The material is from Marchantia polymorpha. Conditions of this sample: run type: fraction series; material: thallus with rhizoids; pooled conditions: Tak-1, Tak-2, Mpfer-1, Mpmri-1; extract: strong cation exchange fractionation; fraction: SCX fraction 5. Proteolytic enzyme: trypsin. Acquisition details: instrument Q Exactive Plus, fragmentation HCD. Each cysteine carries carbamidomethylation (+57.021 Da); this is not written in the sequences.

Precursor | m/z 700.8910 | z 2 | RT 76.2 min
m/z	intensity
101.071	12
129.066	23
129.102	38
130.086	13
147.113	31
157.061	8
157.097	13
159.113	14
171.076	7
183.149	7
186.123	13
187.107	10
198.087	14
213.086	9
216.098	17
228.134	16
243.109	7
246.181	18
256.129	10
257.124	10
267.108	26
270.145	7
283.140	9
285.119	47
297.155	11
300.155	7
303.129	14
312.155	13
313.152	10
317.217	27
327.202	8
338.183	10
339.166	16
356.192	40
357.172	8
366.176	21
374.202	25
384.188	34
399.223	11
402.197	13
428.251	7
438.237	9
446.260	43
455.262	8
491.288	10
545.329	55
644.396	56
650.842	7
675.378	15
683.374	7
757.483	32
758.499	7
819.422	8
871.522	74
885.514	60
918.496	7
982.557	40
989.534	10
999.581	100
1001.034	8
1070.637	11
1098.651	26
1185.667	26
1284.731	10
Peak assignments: a2+ (101.071), b2+ (129.066), y1-H2O+ (129.102), y1-NH3+ (130.086), y1+ (147.113), internal SV-CO (159.113), internal SV (187.107), b3-H2O+ (198.087), b3+ (216.098), internal VQ (228.134), internal QN (243.109), y2+ (246.181), b4-H2O+ (285.119), internal VEA (300.155), b4+ (303.129), y3+ (317.217), internal NLV (327.202), internal QNL (356.192), a5+ (374.202), b5-H2O+ (384.188), internal VVEA (399.223), b5+ (402.197), y4-H2O+ (428.251), y4+ (446.260), internal VQNL (455.262), y9-H2O++ (491.288), y5+ (545.329), y6+ (644.396), y7+ (757.483), y8+ (871.522), y9-NH3+ (982.557), y9+ (999.581), y10+ (1098.651)
Top hit: AGSSVQNLVVEAVK, 0.99
Precursor error: +0.3 ppm
Bond coverage: 12 of 13
From protein: NADP-dependent oxidoreductase domain-containing protein (AXG93_369s1180, A0A176VSL3)
Protein positions: 24-37